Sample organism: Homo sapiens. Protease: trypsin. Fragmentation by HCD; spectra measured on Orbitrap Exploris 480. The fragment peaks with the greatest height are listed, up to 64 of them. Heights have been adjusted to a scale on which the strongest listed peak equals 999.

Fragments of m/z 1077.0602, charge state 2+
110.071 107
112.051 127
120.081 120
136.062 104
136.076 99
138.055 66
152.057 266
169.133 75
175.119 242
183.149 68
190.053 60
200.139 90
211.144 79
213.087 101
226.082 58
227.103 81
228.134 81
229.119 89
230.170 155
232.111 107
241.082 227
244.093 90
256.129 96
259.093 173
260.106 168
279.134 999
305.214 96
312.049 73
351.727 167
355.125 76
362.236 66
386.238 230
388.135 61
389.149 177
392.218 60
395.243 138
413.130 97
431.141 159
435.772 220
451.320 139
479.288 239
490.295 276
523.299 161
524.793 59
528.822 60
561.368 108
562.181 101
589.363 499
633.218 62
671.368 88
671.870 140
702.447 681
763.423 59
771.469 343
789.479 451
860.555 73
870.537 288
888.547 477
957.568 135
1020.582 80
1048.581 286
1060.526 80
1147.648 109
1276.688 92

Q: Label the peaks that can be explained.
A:
* 279.13 = y_2 +PY
* 392.22 = y_3 +I
* 362.24 = b_1 +[TMTpro]-G
* 490.30 = b_2 +Q
* 589.36 = b_3 +V
* 702.45 = b_4 +L
* 789.48 = b_5 +S
* 888.55 = b_6 +V
* 1048.58 = b_7 +C[Carbamidomethyl]
* 1147.65 = b_8 +V
* 1276.69 = b_9 +E
* 771.47 = b_5-H2O
* 870.54 = b_6-H2O
* 561.37 = a_3
* 860.56 = a_6
* 1020.58 = a_7
* 183.15 = int. IP-CO
* 200.14 = int. QV-CO
* 211.14 = int. IP
* 226.08 = int. EN-H2O
* 228.13 = int. QV
* 229.12 = int. VE
* 232.11 = int. VC[Carbamidomethyl]-CO
* 241.08 = int. EE-H2O
* 244.09 = int. EN
* 259.09 = int. EE
* 260.11 = int. VC[Carbamidomethyl]
* 388.14 = int. EEE
* 389.15 = int. C[Carbamidomethyl]VE
* 136.08 = immonium Y
* 305.21 = tag ion

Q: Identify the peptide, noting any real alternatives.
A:
#1 [TMTpro]-GQVLSVC[Carbamidomethyl]VEEENIIPY, 0.99